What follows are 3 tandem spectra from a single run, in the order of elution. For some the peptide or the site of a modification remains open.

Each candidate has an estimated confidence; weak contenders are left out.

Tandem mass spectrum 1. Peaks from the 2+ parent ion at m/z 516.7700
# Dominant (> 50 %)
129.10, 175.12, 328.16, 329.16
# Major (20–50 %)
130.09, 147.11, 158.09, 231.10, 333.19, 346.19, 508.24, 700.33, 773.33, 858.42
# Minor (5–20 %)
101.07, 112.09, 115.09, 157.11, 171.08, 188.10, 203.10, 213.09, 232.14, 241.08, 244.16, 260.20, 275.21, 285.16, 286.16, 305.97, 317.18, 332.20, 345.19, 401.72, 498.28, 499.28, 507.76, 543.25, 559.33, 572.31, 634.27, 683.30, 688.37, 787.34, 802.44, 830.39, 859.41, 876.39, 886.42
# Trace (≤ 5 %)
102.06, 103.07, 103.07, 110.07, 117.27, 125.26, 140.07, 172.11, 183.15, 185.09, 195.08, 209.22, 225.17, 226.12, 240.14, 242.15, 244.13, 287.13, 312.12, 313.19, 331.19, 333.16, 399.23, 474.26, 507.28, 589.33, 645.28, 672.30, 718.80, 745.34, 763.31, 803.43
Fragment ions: none made
Likeliest peptide: unidentified

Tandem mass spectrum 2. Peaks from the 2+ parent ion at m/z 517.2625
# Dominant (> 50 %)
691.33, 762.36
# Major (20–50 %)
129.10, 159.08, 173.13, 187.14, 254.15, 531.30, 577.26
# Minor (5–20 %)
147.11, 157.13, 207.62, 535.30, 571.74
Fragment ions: 129.10 y1-H2O; 147.11 y1; 159.08 b2; 254.15 b3-H2O; 531.30 y5; 691.33 y6; 762.36 y7
Likeliest peptide: ASLAC(+57.02)GPMVK
ID confidence: secure, 99%
Explained intensity: 69%
Backbone bonds with an ion: 5 of 9
Order not shown by the fragments: A1-S2, G6-V9

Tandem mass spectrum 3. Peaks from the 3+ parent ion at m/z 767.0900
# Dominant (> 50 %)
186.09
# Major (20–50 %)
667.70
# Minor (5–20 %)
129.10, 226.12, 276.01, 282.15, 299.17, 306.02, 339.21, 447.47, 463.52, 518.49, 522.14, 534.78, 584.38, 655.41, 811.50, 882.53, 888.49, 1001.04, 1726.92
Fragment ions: none made
Likeliest peptide: no reliable match

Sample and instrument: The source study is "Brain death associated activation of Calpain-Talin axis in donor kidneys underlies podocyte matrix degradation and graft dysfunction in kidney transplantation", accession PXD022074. The specimen is from Homo sapiens. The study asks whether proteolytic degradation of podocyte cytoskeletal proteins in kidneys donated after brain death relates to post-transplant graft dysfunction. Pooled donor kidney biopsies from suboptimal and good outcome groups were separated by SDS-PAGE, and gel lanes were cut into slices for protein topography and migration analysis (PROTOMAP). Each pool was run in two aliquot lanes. Digest: trypsin. Instrument = Q Exactive HF.